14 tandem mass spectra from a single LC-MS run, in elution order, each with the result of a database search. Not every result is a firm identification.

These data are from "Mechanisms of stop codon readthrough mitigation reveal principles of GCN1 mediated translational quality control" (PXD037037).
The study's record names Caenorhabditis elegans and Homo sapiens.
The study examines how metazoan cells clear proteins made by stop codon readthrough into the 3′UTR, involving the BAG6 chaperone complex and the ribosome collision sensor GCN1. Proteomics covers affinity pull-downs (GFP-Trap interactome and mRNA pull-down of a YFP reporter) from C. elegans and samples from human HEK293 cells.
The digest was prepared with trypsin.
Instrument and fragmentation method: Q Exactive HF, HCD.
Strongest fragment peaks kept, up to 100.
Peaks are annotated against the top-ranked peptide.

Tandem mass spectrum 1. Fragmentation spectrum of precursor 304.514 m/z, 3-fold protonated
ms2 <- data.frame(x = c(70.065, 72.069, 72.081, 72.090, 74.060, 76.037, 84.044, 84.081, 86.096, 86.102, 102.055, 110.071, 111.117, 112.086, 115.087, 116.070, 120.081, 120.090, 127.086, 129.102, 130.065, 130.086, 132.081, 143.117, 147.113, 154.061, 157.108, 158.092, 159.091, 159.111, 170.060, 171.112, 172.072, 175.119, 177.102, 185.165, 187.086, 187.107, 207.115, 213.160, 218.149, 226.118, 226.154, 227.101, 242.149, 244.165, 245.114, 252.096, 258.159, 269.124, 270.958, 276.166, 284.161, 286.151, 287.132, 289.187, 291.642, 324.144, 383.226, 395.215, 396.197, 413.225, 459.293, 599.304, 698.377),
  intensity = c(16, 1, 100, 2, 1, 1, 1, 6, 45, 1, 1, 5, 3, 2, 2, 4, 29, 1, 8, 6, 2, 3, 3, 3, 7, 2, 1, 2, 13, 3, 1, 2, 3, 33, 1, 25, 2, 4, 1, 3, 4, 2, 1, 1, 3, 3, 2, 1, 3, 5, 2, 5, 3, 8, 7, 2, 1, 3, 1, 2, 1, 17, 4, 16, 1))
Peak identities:
y1 +R: 175.12
y2 +T: 276.17
y3 +H: 413.23
y3 2+: 207.12
y4 +W: 599.30
y5 +V: 698.38
b2 +VL: 213.16
y1-H2O: 157.11
y1-NH3: 158.09
y2-H2O: 258.16
y3-H2O: 395.22
y3-NH3: 396.20
y4-NH3 2+: 291.64
a2: 185.17
internal WH: 324.14
immonium V: 72.08
immonium T: 74.06
immonium L/I: 86.10
immonium H: 110.07
immonium R-NH3: 112.09
immonium W: 159.09
Candidates:
1. VLVWHTR as its M+1 isotope, probability 0.98
Elemental formula: C43H67N13O9 | Precursor neutral mass: 910.520 Da (M+1 peak)

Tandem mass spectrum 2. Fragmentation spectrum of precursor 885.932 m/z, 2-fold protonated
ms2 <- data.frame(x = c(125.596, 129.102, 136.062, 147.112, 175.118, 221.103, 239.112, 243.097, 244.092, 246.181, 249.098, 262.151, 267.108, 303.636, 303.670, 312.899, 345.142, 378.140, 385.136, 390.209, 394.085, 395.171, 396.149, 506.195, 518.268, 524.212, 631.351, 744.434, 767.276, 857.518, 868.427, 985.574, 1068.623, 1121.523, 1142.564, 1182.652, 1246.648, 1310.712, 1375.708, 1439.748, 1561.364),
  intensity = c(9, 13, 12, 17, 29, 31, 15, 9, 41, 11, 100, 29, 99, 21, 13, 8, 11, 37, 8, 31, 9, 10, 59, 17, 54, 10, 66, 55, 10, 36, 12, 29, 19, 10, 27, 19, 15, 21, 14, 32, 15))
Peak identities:
y1 +R: 175.12
y2 +S: 262.15
y3 +Q: 390.21
y4 +Q: 518.27
y5 +L: 631.35
y6 +L: 744.43
y7 +L: 857.52
y8 +Q: 985.57
y10 +NM(ox): 1246.65
b2 +EH: 267.11
b3 +E: 396.15
b4 +Q: 524.21
y10-CH4SO: 1182.65
y11-CH4SO: 1310.71
y12-CH4SO: 1439.75
b2-H2O: 249.10
b3-H2O: 378.14
b4-H2O: 506.20
b6-H2O: 767.28
a2: 239.11
Candidates:
1. EHEQNM(ox)QLLLQQSR as its M+1 isotope, probability 0.99
Elemental formula: C72H120N24O26S | From protein: Kinesin-like protein KIF7 (KIF7, Q2M1P5) | Precursor neutral mass: 1769.849 Da (M+1 peak)

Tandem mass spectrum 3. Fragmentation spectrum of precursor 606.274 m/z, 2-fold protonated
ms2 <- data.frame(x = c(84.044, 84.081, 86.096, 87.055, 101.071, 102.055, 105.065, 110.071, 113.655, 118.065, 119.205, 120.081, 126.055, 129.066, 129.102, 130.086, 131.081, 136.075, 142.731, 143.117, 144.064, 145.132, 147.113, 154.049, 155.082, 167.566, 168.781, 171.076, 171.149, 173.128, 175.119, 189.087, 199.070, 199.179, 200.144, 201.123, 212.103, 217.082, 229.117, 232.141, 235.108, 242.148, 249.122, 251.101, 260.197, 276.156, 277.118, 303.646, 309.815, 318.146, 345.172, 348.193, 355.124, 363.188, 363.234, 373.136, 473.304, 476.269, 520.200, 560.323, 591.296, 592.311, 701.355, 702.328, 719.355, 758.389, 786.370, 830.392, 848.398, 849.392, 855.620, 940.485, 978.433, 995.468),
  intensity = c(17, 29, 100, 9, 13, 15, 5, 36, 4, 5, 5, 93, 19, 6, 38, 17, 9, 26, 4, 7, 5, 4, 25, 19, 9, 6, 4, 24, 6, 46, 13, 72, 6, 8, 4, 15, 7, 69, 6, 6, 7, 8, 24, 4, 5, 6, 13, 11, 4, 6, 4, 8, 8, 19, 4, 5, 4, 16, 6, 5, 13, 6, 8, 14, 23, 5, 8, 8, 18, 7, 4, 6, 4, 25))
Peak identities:
y1 +K: 147.11
y2 +E: 276.16
y3 +S: 363.19
y4 +L: 476.27
y5 +N(deam): 591.30
y6 +Q: 719.36
y7 +E: 848.40
y8 +F: 995.47
b2 +SE: 217.08
y1-H2O: 129.10
y1-NH3: 130.09
y3-H2O: 345.17
y6-H2O: 701.36
y6-NH3: 702.33
y7-H2O: 830.39
y8-NH3: 978.43
b2-H2O: 199.07
a2: 189.09
internal LS-CO: 173.13
internal LS: 201.12
internal N(deam)L: 229.12
internal EF-CO: 249.12
internal EF: 277.12
internal EQN(deam)-H2O: 355.12
internal EQN(deam): 373.14
internal FEQN(deam): 520.20
immonium E-H2O: 84.04
immonium K-NH3: 84.08
immonium L/I: 86.10
immonium Q: 101.07
immonium E: 102.06
immonium F: 120.08
Candidates:
1. SEFEQN(deam)LSEK, probability 0.98
Elemental formula: C51H78N12O22 | From protein: MICOS complex subunit MIC60 (IMMT, Q16891) | Precursor neutral mass: 1210.533 Da

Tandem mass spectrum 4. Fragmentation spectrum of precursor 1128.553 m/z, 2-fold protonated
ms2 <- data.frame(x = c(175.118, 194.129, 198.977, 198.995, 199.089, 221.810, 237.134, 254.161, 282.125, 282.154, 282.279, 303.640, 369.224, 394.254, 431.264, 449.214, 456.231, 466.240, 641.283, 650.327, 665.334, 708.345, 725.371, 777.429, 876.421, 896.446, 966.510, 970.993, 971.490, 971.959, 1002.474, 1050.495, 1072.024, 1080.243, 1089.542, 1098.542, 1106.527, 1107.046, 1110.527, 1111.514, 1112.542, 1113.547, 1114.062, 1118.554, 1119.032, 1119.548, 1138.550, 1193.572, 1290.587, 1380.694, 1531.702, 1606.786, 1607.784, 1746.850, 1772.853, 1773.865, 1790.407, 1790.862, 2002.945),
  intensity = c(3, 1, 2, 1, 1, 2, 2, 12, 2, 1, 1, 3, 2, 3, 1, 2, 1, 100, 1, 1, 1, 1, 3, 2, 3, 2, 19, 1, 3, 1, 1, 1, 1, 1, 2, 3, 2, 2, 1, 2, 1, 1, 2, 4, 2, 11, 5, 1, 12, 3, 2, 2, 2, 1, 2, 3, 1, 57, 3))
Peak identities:
y1 +R: 175.12
y4 +HGS: 456.23
y7 +PAT: 725.37
y9 +LQ: 966.51
y11 +GD: 1138.55
y13 +IE: 1380.69
y15 +PE: 1606.79
y17 +PS: 1790.86
y19 +PD: 2002.95
b2 +PR: 254.16
b4 +PD: 466.24
b6 +PS: 650.33
b8 +PE: 876.42
b10 +IE: 1118.55
b12 +GD: 1290.59
y7-NH3: 708.35
y17-H2O: 1772.85
y17-NH3: 1773.87
b2-NH3: 237.13
b4-NH3: 449.21
b9-H2O: 971.49
parent-H2O 2+: 1119.55
y15 iso1: 1607.78
Candidates:
1. PRPDPSPEIEGDLQPATHGSR, probability 0.90
Elemental formula: C95H150N30O34 | From protein: NADH dehydrogenase [ubiquinone] 1 alpha subcomplex subunit 8 (NDUFA8, P51970) | Precursor neutral mass: 2255.091 Da

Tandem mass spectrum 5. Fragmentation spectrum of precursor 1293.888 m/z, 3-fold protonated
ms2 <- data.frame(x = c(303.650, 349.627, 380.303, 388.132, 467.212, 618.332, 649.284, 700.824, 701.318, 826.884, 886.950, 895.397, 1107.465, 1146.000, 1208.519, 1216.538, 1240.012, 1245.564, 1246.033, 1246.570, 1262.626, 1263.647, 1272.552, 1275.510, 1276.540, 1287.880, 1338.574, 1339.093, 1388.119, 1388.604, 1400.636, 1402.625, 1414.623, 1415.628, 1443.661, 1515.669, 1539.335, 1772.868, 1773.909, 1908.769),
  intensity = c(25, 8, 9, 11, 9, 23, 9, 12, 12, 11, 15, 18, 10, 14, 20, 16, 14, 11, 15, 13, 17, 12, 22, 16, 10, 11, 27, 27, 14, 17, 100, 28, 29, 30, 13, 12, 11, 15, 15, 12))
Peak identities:
y4: 618.33
y9: 1216.54
y11 +PS: 1400.64
y11 2+: 700.82
y12 +D: 1515.67
y13 2+ +H: 826.88
y20 2+: 1245.56
b21 2+: 1240.01
parent-NH3 3+: 1287.88
internal EEE: 388.13
Candidates:
1. ALEEEEM(ox)EQVGQAEHLEEEHDPSPEEQDREWK as its M+1 isotope, probability 0.40
2. ALEEEEM(ox)EQVGQ(deam)AEHLEEEHDPSPEEQDREWK, probability 0.20
Precursor neutral mass: 3878.642 Da (M+1 peak)

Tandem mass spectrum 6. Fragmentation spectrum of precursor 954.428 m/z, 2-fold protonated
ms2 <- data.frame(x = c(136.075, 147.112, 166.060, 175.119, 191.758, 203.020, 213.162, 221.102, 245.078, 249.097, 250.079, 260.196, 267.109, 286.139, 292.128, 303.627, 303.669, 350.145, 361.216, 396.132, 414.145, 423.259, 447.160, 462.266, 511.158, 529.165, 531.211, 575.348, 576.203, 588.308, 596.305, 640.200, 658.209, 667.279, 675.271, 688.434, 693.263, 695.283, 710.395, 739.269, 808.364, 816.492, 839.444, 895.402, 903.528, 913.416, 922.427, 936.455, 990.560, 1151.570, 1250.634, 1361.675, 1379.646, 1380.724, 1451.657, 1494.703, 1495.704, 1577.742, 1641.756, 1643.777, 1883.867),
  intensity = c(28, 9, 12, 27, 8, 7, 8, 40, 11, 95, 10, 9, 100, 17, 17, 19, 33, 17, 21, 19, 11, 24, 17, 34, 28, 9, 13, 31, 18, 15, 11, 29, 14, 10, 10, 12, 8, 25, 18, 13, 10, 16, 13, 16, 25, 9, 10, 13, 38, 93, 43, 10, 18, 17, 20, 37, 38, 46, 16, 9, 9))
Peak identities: nothing assigned
Candidates: unidentified
Precursor neutral mass: 1906.841 Da

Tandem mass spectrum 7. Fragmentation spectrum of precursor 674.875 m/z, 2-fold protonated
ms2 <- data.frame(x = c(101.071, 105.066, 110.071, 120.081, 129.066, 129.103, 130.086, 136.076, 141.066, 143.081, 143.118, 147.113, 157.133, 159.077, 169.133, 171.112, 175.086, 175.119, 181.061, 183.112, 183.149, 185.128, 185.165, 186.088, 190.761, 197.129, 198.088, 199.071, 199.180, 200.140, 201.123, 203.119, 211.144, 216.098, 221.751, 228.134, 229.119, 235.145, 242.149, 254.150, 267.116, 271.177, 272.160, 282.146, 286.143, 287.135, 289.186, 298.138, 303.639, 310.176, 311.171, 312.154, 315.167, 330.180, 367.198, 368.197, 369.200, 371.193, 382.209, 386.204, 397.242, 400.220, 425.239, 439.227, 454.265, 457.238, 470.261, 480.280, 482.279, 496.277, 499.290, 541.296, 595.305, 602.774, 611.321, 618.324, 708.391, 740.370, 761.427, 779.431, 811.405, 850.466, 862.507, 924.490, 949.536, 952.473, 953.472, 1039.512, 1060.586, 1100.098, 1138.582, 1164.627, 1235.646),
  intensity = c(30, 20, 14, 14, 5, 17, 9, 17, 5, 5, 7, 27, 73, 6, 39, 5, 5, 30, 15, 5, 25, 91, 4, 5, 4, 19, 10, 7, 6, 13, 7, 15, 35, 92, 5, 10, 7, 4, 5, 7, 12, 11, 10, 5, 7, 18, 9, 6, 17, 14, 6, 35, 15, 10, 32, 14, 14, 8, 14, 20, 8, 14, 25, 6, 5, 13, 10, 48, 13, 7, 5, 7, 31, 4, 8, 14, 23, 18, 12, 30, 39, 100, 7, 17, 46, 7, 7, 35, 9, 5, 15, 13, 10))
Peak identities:
y1 +K: 147.11
y2 +Y: 310.18
y3 +G: 367.20
y4 +L: 480.28
y5 +D: 595.31
y6 +L: 708.39
y7 +A: 779.43
y8 +A: 850.47
y9 +V: 949.54
y11 +SQ: 1164.63
b2 +IA: 185.13
b3 +S: 272.16
b4 +Q: 400.22
b5 +V: 499.29
y1-H2O: 129.10
y1-NH3: 130.09
y7-H2O: 761.43
b3-H2O: 254.15
b4-H2O: 382.21
a2: 157.13
internal AS-H2O: 141.07
internal AA: 143.08
internal VA-CO: 143.12
internal AS: 159.08
internal VA: 171.11
internal SQ-H2O: 198.09
internal QV-CO: 200.14
internal LD-CO: 201.12
internal SQ: 216.10
internal QV: 228.13
internal LD: 229.12
internal VAA: 242.15
internal ASQ: 287.14
internal SQV: 315.17
internal AALD: 371.19
internal ASQV: 386.20
immonium Q: 101.07
immonium Y: 136.08
Candidates:
1. IASQVAALDLGYK, probability 0.99
Elemental formula: C61H101N15O19 | From protein: NADH-ubiquinone oxidoreductase 75 kDa subunit, mitochondrial (NDUFS1, P28331) | Precursor neutral mass: 1347.735 Da

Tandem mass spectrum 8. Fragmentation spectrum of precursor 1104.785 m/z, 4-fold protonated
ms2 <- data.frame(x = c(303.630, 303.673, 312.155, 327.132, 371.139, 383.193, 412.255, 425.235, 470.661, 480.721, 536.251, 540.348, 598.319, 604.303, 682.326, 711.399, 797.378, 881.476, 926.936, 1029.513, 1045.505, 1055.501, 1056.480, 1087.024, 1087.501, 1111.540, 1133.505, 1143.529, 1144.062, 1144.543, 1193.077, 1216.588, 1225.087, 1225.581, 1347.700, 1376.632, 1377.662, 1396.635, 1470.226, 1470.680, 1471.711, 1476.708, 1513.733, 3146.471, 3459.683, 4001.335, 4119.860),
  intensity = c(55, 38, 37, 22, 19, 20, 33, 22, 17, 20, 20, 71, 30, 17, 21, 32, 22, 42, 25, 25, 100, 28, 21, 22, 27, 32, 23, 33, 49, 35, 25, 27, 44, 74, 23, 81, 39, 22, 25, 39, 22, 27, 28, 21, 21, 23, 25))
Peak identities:
y4: 412.26
y5 +K: 540.35
y8 +PED: 881.48
y13: 1513.73
y19 2+: 1087.50
y20 2+ +L: 1144.06
y21 2+ +Y: 1225.58
y24 2+ +DNL: 1396.64
y27 3+ +VEF: 1056.48
b4: 425.24
b7 +ASK: 711.40
b13: 1347.70
b14 +E: 1476.71
b17 2+ +FDN: 926.94
y19-CH4SO 2+: 1055.50
y21-H2O 2+: 1216.59
internal PVD: 312.16
internal PVDA: 383.19
internal PVDASK: 598.32
Candidates:
1. IPVDASKPNPNDVEFDNLYLDM(ox)N(deam)GIIHPC(cam)THPEDKPAPK as its M+1 isotope, probability 0.50
2. IPVDASKPNPNDVEFDNLYLDM(ox)NGIIHPC(cam)THPEDKPAPK as its M+2 isotope, probability 0.40
From protein: 5'-3' exoribonuclease 2 (XRN2, Q9H0D6) | Precursor neutral mass: 4415.111 Da (M+1 peak)

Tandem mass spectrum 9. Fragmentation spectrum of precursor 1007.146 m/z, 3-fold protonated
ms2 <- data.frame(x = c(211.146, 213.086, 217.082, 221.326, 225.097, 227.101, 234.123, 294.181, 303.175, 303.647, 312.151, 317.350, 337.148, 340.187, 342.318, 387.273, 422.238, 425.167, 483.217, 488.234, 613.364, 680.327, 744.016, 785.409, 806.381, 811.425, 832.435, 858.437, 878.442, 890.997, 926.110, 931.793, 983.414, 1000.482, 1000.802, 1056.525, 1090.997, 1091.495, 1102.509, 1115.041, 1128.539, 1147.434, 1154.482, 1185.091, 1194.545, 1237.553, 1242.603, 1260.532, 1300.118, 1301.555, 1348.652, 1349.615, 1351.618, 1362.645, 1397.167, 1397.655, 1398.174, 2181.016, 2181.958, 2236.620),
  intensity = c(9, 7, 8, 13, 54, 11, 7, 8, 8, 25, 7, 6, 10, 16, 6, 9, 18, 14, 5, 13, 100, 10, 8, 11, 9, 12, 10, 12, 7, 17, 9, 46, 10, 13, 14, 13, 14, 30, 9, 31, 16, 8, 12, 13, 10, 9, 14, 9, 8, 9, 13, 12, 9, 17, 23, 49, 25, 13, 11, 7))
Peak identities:
y3 +VLR: 387.27
y5 +PE: 613.36
y18 2+: 1056.53
y20 2+ +GS: 1128.54
y21 2+ +L: 1185.09
y22 2+ +D: 1242.60
y23 2+ +D: 1300.12
y24 2+ +P: 1348.65
y25 2+ +P: 1397.17
b2 +HS: 225.10
parent-H2O 3+: 1000.48
parent-NH3 3+: 1000.80
internal PEL: 340.19
internal PPDD: 425.17
Candidates:
1. HSPPDDLGSSFYPELGPYSSRDPEVLR as its M+2 isotope, probability 0.90
Elemental formula: C134H197N35O45 | From protein: Glycoprotein endo-alpha-1,2-mannosidase-like protein (MANEAL, Q5VSG8) | Precursor neutral mass: 3018.416 Da (M+2 peak)

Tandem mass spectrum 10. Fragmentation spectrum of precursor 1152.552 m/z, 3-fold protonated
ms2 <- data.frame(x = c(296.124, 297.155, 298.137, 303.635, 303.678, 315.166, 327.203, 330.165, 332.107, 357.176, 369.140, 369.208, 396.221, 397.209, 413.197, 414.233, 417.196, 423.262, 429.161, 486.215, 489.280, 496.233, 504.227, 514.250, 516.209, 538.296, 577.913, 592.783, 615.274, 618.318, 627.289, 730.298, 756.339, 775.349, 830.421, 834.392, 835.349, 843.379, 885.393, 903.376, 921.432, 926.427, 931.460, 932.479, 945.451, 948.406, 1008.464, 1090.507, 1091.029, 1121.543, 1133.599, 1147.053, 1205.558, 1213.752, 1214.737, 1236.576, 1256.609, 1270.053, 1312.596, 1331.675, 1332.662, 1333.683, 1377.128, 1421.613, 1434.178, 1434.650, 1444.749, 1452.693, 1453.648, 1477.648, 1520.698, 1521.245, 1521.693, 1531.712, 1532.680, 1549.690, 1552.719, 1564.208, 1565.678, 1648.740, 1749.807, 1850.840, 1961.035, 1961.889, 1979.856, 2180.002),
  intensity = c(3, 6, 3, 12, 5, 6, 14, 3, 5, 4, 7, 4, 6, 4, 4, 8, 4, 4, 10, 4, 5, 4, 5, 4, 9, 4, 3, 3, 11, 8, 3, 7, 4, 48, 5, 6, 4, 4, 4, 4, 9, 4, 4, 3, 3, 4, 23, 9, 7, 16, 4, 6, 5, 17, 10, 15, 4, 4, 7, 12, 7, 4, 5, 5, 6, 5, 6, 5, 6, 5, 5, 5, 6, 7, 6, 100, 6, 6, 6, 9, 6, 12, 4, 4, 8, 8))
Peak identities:
y4: 489.28
y5 +E: 618.32
y7 +SE: 834.39
y8 +S: 921.43
y9 +S: 1008.46
y10 +I: 1121.54
y11 +D: 1236.58
y14 +PTD: 1549.69
y14 2+: 775.35
y15 +V: 1648.74
y16 +T: 1749.81
y17 +T: 1850.84
y20 +SLE: 2180.00
y20 2+: 1090.51
y21 2+ +I: 1147.05
y24 2+ +SED: 1312.60
y25 2+ +E: 1377.13
y28 2+ +SSL: 1520.70
y29 2+ +S: 1564.21
b3 +VNI: 327.20
b4 +S: 414.23
b8: 830.42
y3-H2O: 315.17
y13-H2O: 1434.65
y14-NH3: 1532.68
y18-H2O: 1961.89
b4-H2O: 396.22
b4-NH3: 397.21
b12-H2O: 1256.61
b29-NH3 2+: 1552.72
internal SLE: 330.17
internal SED: 332.11
internal SSLE: 417.20
internal PTDD: 429.16
Candidates:
1. VNISSSLESEDISLETTVPTDDISSSEEREGK as its M+2 isotope, probability 0.99
Elemental formula: C141H233N37O63 | From protein: Progesterone-induced-blocking factor 1 (PIBF1, Q8WXW3) | Precursor neutral mass: 3454.634 Da (M+2 peak)

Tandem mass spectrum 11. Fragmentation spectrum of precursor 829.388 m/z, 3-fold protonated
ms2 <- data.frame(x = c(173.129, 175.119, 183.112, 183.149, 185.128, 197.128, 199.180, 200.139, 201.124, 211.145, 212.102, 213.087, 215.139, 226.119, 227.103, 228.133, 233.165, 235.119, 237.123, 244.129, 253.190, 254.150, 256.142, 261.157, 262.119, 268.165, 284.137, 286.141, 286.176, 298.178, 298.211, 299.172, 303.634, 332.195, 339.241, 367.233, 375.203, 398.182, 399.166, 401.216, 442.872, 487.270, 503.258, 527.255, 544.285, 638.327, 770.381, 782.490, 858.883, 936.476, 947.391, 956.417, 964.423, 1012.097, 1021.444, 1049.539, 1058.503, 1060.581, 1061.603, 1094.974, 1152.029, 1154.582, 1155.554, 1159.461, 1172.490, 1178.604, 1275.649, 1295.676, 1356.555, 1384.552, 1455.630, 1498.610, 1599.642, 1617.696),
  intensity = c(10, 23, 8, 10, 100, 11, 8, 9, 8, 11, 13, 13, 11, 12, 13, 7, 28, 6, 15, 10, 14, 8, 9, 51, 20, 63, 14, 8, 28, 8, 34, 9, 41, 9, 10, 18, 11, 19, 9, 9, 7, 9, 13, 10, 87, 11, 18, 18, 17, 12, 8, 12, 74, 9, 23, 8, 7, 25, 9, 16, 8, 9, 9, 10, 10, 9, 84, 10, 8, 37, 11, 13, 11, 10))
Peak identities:
y2 +NK: 261.16
y4 +PW: 544.29
y6 +PE: 770.38
y9 +RNN(deam): 1155.55
y15 2+: 964.42
y16 2+ +N: 1021.44
y17 2+ +F: 1094.97
b2 +LA: 185.13
b3 +L: 298.21
b14 2+: 858.88
y2-NH3: 244.13
y4-NH3: 527.26
y12-NH3: 1599.64
internal ALF: 332.20
internal LFN: 375.20
internal PWN: 398.18
Candidates:
1. LALFNPDVC(cam)WDRNN(deam)PEPWNK, probability 0.45
2. LALFNPDVC(cam)WDRN(deam)NPEPWNK, probability 0.45
From protein: Cytochrome c oxidase subunit NDUFA4 (NDUFA4, O00483) | Precursor neutral mass: 2485.142 Da

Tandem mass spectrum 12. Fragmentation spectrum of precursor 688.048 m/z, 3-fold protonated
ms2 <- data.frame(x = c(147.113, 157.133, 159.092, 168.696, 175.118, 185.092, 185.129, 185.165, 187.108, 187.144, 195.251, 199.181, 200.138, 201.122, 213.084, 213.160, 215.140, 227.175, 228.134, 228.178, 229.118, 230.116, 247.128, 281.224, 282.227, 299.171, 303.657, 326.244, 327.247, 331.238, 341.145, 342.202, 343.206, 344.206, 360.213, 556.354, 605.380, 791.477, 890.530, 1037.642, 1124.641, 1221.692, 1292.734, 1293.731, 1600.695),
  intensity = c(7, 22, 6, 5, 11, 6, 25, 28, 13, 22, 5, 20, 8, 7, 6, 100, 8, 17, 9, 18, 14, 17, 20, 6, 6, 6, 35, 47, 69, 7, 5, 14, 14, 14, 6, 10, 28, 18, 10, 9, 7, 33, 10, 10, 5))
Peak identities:
y1 +R: 175.12
y5: 605.38
y6 +K(cm): 791.48
y7 +V: 890.53
y9 +SF: 1124.64
y10 +P: 1221.69
y11 +A: 1292.73
b2 +LA: 185.13
a2: 157.13
internal NIA: 299.17
y11 iso1: 1293.73
Candidates:
1. LAETQNIAPSFVK(cm)GFLLR, probability 0.40
Precursor neutral mass: 2061.122 Da

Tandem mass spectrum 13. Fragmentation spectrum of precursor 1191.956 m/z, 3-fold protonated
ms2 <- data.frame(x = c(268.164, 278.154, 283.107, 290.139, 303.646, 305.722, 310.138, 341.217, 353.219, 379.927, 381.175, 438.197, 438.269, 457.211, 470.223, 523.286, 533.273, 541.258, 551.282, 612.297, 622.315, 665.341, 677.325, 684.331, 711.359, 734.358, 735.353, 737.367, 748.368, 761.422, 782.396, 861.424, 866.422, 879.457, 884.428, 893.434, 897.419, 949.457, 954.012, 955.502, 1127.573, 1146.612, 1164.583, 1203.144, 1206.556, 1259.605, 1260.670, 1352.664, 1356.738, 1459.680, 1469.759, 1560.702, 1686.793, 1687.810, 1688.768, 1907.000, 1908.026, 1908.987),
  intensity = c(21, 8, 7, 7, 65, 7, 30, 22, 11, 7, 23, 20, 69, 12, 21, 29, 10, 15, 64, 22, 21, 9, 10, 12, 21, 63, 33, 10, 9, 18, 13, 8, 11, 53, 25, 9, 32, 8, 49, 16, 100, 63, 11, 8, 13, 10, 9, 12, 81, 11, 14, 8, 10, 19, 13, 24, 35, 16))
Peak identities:
y3 +PPK: 341.22
y4 +P: 438.27
y7 +EGS: 711.36
y8 +A: 782.40
y9 +P: 879.46
y12 +PGL: 1146.61
y14 +PL: 1356.74
y20: 1907.00
y20 2+: 954.01
y27 2+: 1260.67
b9: 884.43
b4-H2O: 353.22
b8-H2O: 737.37
b9-H2O: 866.42
internal LGP: 268.16
internal PPD: 310.14
internal APPD: 381.18
internal PPDAG: 438.20
internal PATAE: 470.22
internal PATAEA: 541.26
internal PPDAGL: 551.28
Candidates:
1. TVLGPDTAEPATAEAAVAPPDAGLPLPGLPAEGSPPPK as its M+2 isotope, probability 0.90
Elemental formula: C160H255N39O53 | From protein: A-kinase anchor protein 1, mitochondrial (AKAP1, Q92667) | Precursor neutral mass: 3572.846 Da (M+2 peak)

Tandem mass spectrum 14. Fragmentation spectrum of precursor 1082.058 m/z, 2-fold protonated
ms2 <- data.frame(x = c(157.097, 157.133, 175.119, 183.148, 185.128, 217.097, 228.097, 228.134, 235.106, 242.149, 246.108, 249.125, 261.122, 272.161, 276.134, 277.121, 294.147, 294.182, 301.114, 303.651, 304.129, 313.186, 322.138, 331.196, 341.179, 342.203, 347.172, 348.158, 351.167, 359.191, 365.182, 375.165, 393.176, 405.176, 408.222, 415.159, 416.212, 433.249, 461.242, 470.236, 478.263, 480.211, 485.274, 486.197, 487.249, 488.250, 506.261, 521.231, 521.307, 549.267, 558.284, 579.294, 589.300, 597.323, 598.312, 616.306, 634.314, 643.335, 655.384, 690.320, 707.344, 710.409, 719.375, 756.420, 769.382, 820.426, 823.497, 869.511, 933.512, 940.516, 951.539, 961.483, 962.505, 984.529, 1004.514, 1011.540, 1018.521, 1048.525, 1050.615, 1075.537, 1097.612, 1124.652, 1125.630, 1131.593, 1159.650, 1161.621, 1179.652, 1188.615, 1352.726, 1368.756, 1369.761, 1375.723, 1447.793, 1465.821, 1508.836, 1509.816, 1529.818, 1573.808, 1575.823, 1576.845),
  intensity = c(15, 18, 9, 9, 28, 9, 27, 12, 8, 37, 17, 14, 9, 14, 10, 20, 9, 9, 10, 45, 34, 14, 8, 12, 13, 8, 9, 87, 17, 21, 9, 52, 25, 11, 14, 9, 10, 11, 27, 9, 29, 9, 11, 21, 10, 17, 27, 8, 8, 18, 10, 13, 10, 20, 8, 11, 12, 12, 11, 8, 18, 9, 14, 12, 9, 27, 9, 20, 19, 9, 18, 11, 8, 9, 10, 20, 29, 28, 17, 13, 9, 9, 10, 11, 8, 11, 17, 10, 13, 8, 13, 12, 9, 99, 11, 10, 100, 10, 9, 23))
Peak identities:
y2 +M(ox)K: 294.15
y3 +G: 351.17
y4 +E: 480.21
y6 +QV: 707.34
y7 +L: 820.43
y8 +L: 933.51
y9 +D: 1048.53
y10 +L: 1161.62
y12 +TL: 1375.72
y14 +PG: 1529.82
b2 +FS: 235.11
b3 +S: 322.14
b4 +A: 393.18
b5 +L: 506.26
b6 +Q: 634.31
y2-NH3: 277.12
y4-CH4SO: 416.21
y6-CH4SO: 643.34
y6-NH3: 690.32
y8-CH4SO: 869.51
y14-CH4SO: 1465.82
y14-H2O 2+: 756.42
b2-H2O: 217.10
b3-H2O: 304.13
b4-H2O: 375.17
b5-H2O: 488.25
b6-H2O: 616.31
b10-H2O: 984.53
b11-H2O: 1097.61
a4: 365.18
a5: 478.26
internal SSA-H2O: 228.10
internal SSA: 246.11
internal SAL: 272.16
internal ALQ: 313.19
internal LLD: 342.20
internal SSAL: 359.19
internal PGTLLD: 597.32
Candidates:
1. FSSALQPGTLLDLLQVEGM(ox)K, probability 0.90
Elemental formula: C96H159N23O31S | From protein: Vacuolar protein sorting-associated protein 37C (VPS37C, A5D8V6) | Precursor neutral mass: 2162.101 Da